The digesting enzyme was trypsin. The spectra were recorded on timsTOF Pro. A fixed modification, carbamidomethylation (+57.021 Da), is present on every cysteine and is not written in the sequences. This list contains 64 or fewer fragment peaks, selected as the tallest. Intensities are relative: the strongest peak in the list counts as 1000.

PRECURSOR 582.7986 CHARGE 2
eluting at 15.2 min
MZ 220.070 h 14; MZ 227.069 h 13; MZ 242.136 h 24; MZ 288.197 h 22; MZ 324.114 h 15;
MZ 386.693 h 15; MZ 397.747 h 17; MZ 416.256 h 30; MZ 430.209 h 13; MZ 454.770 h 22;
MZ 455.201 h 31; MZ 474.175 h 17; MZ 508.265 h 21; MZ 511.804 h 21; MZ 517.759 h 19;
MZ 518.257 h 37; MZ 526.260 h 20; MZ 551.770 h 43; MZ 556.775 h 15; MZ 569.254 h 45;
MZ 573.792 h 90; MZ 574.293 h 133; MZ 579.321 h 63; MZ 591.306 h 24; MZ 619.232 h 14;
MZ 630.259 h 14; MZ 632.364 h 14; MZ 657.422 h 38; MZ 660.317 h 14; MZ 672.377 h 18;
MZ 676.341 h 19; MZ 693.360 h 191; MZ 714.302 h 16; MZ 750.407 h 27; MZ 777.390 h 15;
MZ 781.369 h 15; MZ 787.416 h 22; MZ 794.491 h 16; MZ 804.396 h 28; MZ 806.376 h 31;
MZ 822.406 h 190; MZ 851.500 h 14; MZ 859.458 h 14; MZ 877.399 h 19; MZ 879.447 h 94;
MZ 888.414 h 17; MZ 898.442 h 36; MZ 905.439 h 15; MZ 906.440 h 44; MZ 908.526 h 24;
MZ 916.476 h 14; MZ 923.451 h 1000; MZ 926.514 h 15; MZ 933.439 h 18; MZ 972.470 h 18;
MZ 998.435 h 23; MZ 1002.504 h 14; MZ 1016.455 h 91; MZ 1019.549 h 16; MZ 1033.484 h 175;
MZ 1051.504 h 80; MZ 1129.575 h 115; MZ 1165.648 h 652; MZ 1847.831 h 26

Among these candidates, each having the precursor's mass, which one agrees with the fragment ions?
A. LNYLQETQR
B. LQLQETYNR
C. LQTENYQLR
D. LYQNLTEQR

C, namely LQTENYQLR.

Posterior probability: 99%
Annotation: 288.197 -> y2; 416.256 -> y3; 579.321 -> y4; 693.360 -> y5; 822.406 -> y6; 923.451 -> y7; 1051.504 -> y8; 526.260 -> y8++; 877.399 -> b7; 676.341 -> y5-NH3; 804.396 -> y6-H2O; 905.439 -> y7-H2O; 906.440 -> y7-NH3; 1033.484 -> y8-H2O; 569.254 -> b5-NH3; 972.470 -> b8-H2O; 573.792 -> precursor-H2O++; 574.293 -> precursor-NH3++